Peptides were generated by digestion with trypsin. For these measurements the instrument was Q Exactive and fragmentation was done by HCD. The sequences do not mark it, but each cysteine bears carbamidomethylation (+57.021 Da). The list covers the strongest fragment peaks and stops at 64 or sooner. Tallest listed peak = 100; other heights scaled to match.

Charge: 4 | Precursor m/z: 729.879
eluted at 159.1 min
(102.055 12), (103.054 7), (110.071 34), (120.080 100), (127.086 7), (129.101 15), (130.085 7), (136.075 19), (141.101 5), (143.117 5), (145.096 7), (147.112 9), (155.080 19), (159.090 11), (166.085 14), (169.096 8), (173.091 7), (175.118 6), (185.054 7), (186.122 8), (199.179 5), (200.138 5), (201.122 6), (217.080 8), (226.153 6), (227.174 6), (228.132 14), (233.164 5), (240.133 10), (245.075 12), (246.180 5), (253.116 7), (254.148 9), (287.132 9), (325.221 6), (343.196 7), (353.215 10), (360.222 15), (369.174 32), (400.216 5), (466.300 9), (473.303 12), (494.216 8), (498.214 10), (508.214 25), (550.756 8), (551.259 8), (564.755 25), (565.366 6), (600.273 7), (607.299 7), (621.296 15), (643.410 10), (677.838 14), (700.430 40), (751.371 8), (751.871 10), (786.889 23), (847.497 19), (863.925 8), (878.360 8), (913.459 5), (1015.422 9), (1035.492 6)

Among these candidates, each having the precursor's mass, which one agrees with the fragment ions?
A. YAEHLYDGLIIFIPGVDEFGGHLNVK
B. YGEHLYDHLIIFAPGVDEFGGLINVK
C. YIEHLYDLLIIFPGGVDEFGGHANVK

Answer: B, YGEHLYDHLIIFAPGVDEFGGLINVK.

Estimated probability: 0.99
Matched peaks: 102.055 (immonium E); 110.071 (immonium H); 120.080 (immonium F); 127.086 (int(PG-CO)); 129.101 (y_1-H2O); 130.085 (y_1-NH3); 136.075 (immonium Y); 141.101 (int(AP-CO)); 147.112 (y_1); 155.080 (int(PG)); 169.096 (int(AP)); 199.179 (int(LI-CO)); 200.138 (int(IN-CO)); 217.080 (int(DE-CO)); 227.174 (int(LI)); 228.132 (int(IN)); 245.075 (int(DE)); 246.180 (y_2); 254.148 (int(PGV)); 343.196 (y_3-NH3); 360.222 (y_3); 369.174 (int(PGVD)); 473.303 (y_4); 498.214 (int(PGVDE)); 508.214 (b_8^2); 564.755 (b_9^2); 600.273 (b_5); 621.296 (b_10^2); 643.410 (y_6); 677.838 (b_11^2); 700.430 (y_7); 751.371 (b_12^2); 751.871 (b_12^2 isotope); 786.889 (b_13^2); 847.497 (y_8); 863.925 (b_15^2); 878.360 (b_7); 913.459 (b_16^2); 1015.422 (b_8); 1035.492 (b_18^2)